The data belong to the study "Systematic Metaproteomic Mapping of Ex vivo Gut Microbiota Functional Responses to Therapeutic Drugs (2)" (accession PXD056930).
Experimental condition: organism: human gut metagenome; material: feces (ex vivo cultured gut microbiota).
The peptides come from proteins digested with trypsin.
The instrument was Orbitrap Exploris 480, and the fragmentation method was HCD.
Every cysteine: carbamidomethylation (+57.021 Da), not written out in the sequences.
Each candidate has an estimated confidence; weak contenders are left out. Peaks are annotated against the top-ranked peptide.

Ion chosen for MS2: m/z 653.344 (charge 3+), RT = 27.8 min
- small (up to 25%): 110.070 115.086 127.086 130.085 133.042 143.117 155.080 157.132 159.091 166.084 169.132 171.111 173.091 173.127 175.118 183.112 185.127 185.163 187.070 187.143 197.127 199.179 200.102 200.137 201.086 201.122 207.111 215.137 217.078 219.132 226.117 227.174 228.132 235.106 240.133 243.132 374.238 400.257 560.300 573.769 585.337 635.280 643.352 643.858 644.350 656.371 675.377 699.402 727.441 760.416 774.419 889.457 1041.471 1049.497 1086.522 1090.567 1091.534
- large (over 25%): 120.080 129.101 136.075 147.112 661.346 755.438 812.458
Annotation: 129.10 is y1-H2O, 812.46 is b8, 755.44 is b7, 147.11 is y1, 661.35 is y6, 656.37 is b6, 201.12 is b2, 760.42 is y7, 889.46 is y8, 130.09 is y1-NH3, 727.44 is a7, 1049.50 is y9, 133.04 is imm. C(cam), 173.13 is a2, 573.77 is y10++, 560.30 is y5, 228.13 is int. AVG, 183.11 is b2-H2O, 585.34 is b5, 374.24 is y3
Candidates, best first: {"TVRVEAVGPCEVTADNIK": 0.90}
Elemental formula: C82H140N24O29S; Theoretical neutral mass: 1956.9939 Da; Matched intensity: 43%; Bonds covered: 12 of 17; Precursor neutral mass: 1957.010 Da